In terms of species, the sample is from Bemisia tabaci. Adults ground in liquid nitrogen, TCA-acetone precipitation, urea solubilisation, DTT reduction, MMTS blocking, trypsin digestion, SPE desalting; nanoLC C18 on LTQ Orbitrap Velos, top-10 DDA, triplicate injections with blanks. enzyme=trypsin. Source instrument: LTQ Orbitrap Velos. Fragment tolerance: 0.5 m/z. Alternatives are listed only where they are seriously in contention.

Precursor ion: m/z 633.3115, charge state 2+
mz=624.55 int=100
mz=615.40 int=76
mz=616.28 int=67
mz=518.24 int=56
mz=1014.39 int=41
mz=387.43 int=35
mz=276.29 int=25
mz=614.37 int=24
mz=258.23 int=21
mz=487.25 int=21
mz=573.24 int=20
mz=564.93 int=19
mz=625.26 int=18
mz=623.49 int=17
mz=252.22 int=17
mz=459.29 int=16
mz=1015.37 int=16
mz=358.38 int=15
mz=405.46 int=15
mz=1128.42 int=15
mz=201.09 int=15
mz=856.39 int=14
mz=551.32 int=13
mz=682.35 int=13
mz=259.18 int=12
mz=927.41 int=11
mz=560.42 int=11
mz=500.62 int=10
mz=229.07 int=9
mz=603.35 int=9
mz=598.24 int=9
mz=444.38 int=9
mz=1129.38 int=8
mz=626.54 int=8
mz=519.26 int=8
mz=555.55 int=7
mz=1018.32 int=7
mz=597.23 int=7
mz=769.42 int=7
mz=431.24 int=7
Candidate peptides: {"HNSASSPHSITK": "fairly confident, 90%"}
Modified residues: none; Mass error: -6.0 ppm; Matched intensity: 34%; Species: Bemisia tabaci
Fragment annotation: b2 = 252.22, y4-NH3 = 431.24, b11++ = 560.42, y11++ = 564.93, p-H2O++ = 624.55, y6 = 682.35, y7 = 769.42, y8 = 856.39, y9 = 927.41, y10 = 1014.39, y10 13C = 1015.37, b10 = 1018.32, y11 = 1128.42, y11 13C = 1129.38